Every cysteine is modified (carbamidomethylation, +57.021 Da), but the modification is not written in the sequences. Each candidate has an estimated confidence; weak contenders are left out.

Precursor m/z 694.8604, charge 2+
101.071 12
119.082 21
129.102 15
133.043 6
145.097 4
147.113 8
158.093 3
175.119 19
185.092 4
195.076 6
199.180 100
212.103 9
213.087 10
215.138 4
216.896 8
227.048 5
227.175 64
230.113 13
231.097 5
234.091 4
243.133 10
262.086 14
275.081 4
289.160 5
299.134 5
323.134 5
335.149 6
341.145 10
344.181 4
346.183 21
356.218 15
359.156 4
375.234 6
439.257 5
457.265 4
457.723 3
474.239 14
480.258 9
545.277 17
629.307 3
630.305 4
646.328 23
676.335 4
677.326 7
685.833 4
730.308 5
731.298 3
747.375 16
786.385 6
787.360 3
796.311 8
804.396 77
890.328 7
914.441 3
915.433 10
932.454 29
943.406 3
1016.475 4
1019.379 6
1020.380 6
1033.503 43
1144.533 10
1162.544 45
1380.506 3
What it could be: {"IIETQGTTAQGGGR": "99%"}
PTMs: none | Formula: C56H97N19O22 | Calculated mass: 1387.7056 Da | Error: +0.5 ppm | Share of listed intensity explained: 76% | Bond coverage: 11 of 13 | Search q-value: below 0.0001 | Order not shown by the fragments: none
Peaks accounted for:
m/z 101.07: imm. Q
m/z 158.09: y1-NH3
m/z 175.12: y1
m/z 199.18: a2
m/z 212.10: TQ-H2O internal
m/z 213.09: ET-H2O internal
m/z 215.14: IE-CO internal
m/z 227.18: b2
m/z 230.11: TQ internal
m/z 231.10: ET internal
m/z 243.13: IE internal
m/z 289.16: y3
m/z 341.15: ETQ-H2O internal
m/z 344.18: IET internal
m/z 346.18: y4
m/z 356.22: b3
m/z 359.16: ETQ internal
m/z 439.26: b4-H2O
m/z 457.27: b4
m/z 457.72: y10-H2O^2
m/z 474.24: y5
m/z 545.28: y6
m/z 646.33: y7
m/z 747.38: y8
m/z 786.39: y9-H2O
m/z 804.40: y9
m/z 914.44: y10-H2O
m/z 915.43: y10-NH3
m/z 932.45: y10
m/z 1016.48: y11-NH3
m/z 1033.50: y11
m/z 1144.53: y12-H2O
m/z 1162.54: y12

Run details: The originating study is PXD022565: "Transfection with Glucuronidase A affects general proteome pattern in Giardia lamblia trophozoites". Sample from Giardia duodenalis assemblage B. Conditions of this sample: strain: WBC6; material: trophozoites; genotype: wild type (untransfected); medium: modified TYI-S-33. The proteins were cleaved with trypsin. Data were collected with HCD fragmentation on Q Exactive HF.